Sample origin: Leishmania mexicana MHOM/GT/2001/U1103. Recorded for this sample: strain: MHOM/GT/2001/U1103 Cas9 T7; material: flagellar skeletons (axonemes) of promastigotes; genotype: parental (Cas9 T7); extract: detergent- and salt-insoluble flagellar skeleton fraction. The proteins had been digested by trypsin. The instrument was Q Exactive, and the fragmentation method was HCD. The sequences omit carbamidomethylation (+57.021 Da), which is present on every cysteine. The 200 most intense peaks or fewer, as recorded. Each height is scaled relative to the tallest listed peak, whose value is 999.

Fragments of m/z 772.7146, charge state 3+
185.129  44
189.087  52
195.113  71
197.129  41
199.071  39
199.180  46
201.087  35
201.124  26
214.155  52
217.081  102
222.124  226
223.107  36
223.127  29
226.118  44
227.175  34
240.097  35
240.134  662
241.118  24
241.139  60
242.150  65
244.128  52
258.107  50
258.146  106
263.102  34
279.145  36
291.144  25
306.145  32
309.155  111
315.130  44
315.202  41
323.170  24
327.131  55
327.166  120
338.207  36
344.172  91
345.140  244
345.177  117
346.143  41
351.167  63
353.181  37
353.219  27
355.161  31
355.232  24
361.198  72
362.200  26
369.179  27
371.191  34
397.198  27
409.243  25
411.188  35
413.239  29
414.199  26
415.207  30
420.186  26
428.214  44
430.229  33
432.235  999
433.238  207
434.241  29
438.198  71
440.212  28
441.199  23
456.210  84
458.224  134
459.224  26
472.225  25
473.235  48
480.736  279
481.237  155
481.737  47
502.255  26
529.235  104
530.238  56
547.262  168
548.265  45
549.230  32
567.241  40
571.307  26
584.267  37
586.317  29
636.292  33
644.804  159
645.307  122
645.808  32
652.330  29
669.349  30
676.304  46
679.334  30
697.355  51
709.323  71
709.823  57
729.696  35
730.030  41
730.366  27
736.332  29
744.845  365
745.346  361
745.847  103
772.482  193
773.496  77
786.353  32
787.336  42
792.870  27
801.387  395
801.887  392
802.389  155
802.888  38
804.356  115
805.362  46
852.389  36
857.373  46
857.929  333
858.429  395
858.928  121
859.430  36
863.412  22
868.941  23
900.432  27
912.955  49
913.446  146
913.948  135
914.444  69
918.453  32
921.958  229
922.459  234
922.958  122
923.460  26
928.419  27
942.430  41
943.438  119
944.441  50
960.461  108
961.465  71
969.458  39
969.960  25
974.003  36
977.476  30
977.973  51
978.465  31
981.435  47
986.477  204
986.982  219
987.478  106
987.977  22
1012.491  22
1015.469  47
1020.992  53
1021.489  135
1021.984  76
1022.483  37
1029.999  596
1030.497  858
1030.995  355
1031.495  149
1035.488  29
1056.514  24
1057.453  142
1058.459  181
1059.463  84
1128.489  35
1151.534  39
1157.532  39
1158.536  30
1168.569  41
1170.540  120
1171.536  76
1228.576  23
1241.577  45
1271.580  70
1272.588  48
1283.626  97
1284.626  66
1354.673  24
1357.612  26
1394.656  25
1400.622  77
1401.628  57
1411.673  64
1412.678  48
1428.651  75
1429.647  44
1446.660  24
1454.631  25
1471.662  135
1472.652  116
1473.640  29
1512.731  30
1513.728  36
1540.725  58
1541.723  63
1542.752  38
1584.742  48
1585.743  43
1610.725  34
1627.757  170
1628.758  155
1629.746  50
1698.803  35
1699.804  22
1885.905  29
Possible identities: {"EKSEQLIAENVDRQEDAWR": "99%"}
PTMs: none
Formula: C97H154N30O36
Theoretical neutral mass: 2315.1142 Da
Precursor mass error: +3.4 ppm
Cleavages seen: 15 of 18
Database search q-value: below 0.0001
Protein's organism: Leishmania mexicana
Order not shown by the fragments: N10-D12, W18-R19
Peak annotations:
361.198	y2+
432.235	y3+
547.262	y4+
676.304	y5+
804.356	y6+
960.461	y7+
480.736	y7++
644.804	y10++
709.323	y11++
744.845	y12++
801.387	y13++
857.929	y14++
921.958	y15++
986.477	y16++
1029.999	y17++
729.696	y18+++
258.146	b2+
345.177	b3+
344.172	y2-NH3+
415.207	y3-NH3+
786.353	y6-H2O+
787.336	y6-NH3+
943.438	y7-NH3+
472.225	y7-NH3++
1058.459	y8-NH3+
1157.532	y9-NH3+
1271.580	y10-NH3+
636.292	y10-NH3++
1400.622	y11-NH3+
1471.662	y12-NH3+
736.332	y12-NH3++
1584.742	y13-NH3+
792.870	y13-NH3++
912.955	y15-H2O++
913.446	y15-NH3++
977.476	y16-H2O++
977.973	y16-NH3++
1020.992	y17-H2O++
1021.489	y17-NH3++
240.134	b2-H2O+
241.118	b2-NH3+
327.166	b3-H2O+
456.210	b4-H2O+
584.267	b5-H2O+
697.355	b6-H2O+
969.458	b17-H2O++
185.129	int. IA
189.087	int. SE-CO
199.071	int. SE-H2O
199.180	int. LI-CO
201.087	int. AE
214.155	int. QL-CO
217.081	int. SE
227.175	int. LI
240.097	int. EQ-H2O
242.150	int. QL
258.107	int. EQ
315.130	int. AEN
327.131	int. SEQ-H2O
345.140	int. SEQ
353.181	int. EQL-H2O
355.232	int. QLI
371.191	int. EQL
414.199	int. AENV
428.214	int. IAEN
458.224	int. SEQL
473.235	int. KSEQ
529.235	int. DRQE
241.139	b2-H2O+ M+1
346.143	int. SEQ M+1
362.200	y2+ M+1
433.238	y3+ M+1
434.241	y3+ M+2
459.224	int. SEQL M+1
481.237	y7++ M+1
481.737	y7++ M+2
530.238	int. DRQE M+1
548.265	y4+ M+1
645.307	y10++ M+1
645.808	y10++ M+2
709.823	y11++ M+1
730.030	y18+++ M+1
730.366	y18+++ M+2
745.346	y12++ M+1
745.847	y12++ M+2
801.887	y13++ M+1
802.389	y13++ M+2
802.888	y13++ M+3
805.362	y6+ M+1
858.429	y14++ M+1
858.928	y14++ M+2
859.430	y14++ M+3
913.948	y15-NH3++ M+1
914.444	y15-NH3++ M+2
922.459	y15++ M+1
922.958	y15++ M+2
923.460	y15++ M+3
944.441	y7-NH3+ M+1
961.465	y7+ M+1
969.960	b17-H2O++ M+1
986.982	y16++ M+1
987.478	y16++ M+2
987.977	y16++ M+3
1021.984	y17-NH3++ M+1
1022.483	y17-NH3++ M+2
1030.497	y17++ M+1
1030.995	y17++ M+2
1031.495	y17++ M+3
1059.463	y8-NH3+ M+1
1158.536	y9-NH3+ M+1
1272.588	y10-NH3+ M+1
1401.628	y11-NH3+ M+1
1585.743	y13-NH3+ M+1